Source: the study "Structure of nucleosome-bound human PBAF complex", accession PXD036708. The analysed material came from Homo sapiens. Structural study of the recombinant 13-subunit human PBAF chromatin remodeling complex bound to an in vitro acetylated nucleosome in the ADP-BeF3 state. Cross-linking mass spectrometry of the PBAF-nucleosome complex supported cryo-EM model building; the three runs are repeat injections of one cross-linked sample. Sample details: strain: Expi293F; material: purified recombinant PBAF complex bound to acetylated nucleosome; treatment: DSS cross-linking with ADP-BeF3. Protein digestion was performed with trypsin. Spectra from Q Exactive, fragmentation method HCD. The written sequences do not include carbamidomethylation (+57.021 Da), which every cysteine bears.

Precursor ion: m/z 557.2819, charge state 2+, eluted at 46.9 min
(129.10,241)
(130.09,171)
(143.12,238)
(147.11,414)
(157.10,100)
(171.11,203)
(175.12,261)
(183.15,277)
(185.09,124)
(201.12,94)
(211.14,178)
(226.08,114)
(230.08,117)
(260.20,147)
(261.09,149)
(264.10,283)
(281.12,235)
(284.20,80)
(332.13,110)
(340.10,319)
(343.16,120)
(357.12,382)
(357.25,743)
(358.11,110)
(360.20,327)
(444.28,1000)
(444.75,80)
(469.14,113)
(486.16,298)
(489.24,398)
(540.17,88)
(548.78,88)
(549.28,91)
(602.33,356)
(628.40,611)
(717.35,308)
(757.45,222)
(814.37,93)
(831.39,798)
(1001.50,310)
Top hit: (pyro)-ENMEAISPLK
Probability: 75%
Alternative assignments: another sequence or form (25%)
Observed mass: 1112.549 Da
Fragment annotation: 147.11 y1; 260.20 y2; 357.25 y3; 444.28 y4; 628.40 y6; 757.45 y7; 444.75 y8²⁺; 226.08 b2; 357.12 b3; 486.16 b4; 129.10 y1-H2O; 130.09 y1-NH3; 340.10 b3-NH3; 469.14 b4-NH3; 540.17 b5-NH3; 157.10 int SP-CO; 183.15 int PL-CO; 185.09 int SP; 201.12 int IS; 211.14 int PL; 261.09 int ME; 332.13 int MEA